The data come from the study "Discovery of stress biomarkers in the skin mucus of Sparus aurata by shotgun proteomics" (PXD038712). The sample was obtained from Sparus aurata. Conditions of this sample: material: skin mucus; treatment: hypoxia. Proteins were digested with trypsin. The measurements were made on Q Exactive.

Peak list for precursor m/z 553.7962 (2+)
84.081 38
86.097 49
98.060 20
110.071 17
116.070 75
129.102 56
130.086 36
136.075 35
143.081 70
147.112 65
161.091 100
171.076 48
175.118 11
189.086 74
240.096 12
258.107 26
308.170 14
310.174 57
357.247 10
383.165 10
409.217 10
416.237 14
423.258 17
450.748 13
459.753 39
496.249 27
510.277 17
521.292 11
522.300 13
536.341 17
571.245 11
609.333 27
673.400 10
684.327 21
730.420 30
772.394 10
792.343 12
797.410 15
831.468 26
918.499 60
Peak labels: 147.112 [y1 +K], 310.174 [y2 +Y], 423.258 [y3 +I], 536.341 [y4 +L], 673.400 [y5 +H], 730.420 [y6 +G], 831.468 [y7 +T], 416.237 [y7++], 918.499 [y8 +S], 459.753 [y8++], 510.277 [y9++ +T], 189.086 [b2 +ST], 571.245 [b6], 684.327 [b7 +L], 797.410 [b8 +I], 129.102 [y1-H2O], 130.086 [y1-NH3], 450.748 [y8-H2O++], 171.076 [b2-H2O], 258.107 [b3-H2O], 161.091 [a2], 308.170 [internal GHL], 383.165 [internal STGH], 409.217 [internal TGHL], 84.081 [immonium K-NH3], 86.097 [immonium L/I], 110.071 [immonium H], 136.075 [immonium Y]
Match: STSTGHLIYK (99%)
Mods: none | Chemical formula: C49H79N13O16 | Theoretical neutral mass: 1105.5768 Da | Precursor mass error: +1.0 ppm | Bonds covered: 9 of 9 | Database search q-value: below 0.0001 | Observed mass: 1105.578 Da | Residues the ladder does not order: none